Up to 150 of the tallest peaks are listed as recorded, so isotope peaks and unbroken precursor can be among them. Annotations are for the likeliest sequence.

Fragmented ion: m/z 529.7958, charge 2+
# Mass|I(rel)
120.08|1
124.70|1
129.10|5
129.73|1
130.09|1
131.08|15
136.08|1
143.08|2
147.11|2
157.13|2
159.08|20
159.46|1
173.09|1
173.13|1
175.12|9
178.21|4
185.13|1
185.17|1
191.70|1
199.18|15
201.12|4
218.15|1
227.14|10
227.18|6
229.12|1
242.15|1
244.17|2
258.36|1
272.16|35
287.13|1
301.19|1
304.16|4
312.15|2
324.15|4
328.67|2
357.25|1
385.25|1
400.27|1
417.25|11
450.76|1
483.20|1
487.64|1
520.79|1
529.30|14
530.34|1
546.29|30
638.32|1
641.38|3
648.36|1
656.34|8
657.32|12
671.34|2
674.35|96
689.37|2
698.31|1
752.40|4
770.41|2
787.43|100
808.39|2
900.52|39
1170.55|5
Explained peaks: y1 +R = 175.12, y2 +E = 304.16, y3 +I = 417.25, y4 +E = 546.29, y5 +Q = 674.35, y6 +L = 787.43, y7 +L = 900.52, y7^2 = 450.76, b2 +SA = 159.08, b3 +L = 272.16, b4 +L = 385.25, y2-NH3 = 287.13, y5-H2O = 656.34, y5-NH3 = 657.32, y5-H2O^2 = 328.67, y6-NH3 = 770.41, a2 = 131.08, a3 = 244.17, a4 = 357.25, precursor-H2O^2 = 520.79, internal AL-CO = 157.13, internal AL = 185.13, internal LL-CO = 199.18, internal LL = 227.18, internal LQ = 242.15
Candidates:
1. SALLQEIER (prob. 99%)
Formula: C45H79N13O16; Calculated mass: 1057.5768 Da; Cleavages seen: 7 of 8; Residues whose order the peaks leave open: S1-A2

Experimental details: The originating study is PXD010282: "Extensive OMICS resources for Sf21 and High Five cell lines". The study's record names Spodoptera frugiperda and Trichoplusia ni. Sample details: strain: High Five; material: cells; extract: tryptic peptides, high pH reversed-phase prefractionated; method: MaxQuant Andromeda peak list, HCD FTMS. enzyme=trypsin. Processing: isotope clusters collapsed and converted to charge 1; other peaks left as measured.